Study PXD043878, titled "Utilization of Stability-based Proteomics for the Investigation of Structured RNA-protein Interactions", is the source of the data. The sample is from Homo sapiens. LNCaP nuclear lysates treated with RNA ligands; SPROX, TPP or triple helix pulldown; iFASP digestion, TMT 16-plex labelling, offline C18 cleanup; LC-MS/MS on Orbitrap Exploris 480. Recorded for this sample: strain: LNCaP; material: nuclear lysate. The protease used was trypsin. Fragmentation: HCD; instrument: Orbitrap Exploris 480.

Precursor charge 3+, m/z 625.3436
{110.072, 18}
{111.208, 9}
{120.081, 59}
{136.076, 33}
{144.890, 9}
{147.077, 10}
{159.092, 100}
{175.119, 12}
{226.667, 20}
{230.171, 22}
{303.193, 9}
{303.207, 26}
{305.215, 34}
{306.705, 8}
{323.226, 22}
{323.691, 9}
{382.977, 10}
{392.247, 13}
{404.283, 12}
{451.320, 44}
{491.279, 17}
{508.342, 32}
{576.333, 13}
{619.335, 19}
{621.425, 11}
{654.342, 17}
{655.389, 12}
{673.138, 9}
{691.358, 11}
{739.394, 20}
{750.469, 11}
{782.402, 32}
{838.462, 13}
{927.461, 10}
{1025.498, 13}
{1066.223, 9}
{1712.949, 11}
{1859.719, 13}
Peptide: [TMTpro]-SFDQWGVELGK[TMTpro]
Probability correct: 99%
Calculated mass: 1873.0231 Da
Explained intensity: 49%
Bond coverage: 8 of 10
Source protein: Glucose-6-phosphate isomerase (GPI, P06744)
Position in protein: 509-519
Organism: Homo sapiens
Termini: one end was not made by the enzyme
Explained peaks:
{110.072, 18} = ?
{111.208, 9} = ?
{120.081, 59} = Imm-F
{136.076, 33} = ?
{144.890, 9} = ?
{147.077, 10} = ?
{159.092, 100} = Imm-W
{175.119, 12} = ?
{226.667, 20} = ?
{230.171, 22} = ?
{303.193, 9} = ?
{303.207, 26} = ?
{305.215, 34} = tag ion
{306.705, 8} = ?
{323.226, 22} = ?
{323.691, 9} = ?
{382.977, 10} = ?
{392.247, 13} = b1
{404.283, 12} = ?
{451.320, 44} = y1
{491.279, 17} = ?
{508.342, 32} = y2
{576.333, 13} = ?
{619.335, 19} = ?
{621.425, 11} = y3
{654.342, 17} = b3
{655.389, 12} = ?
{673.138, 9} = ?
{691.358, 11} = ?
{739.394, 20} = ?
{750.469, 11} = y4
{782.402, 32} = b4
{838.462, 13} = ?
{927.461, 10} = ?
{1025.498, 13} = b6
{1066.223, 9} = ?
{1712.949, 11} = ?
{1859.719, 13} = ?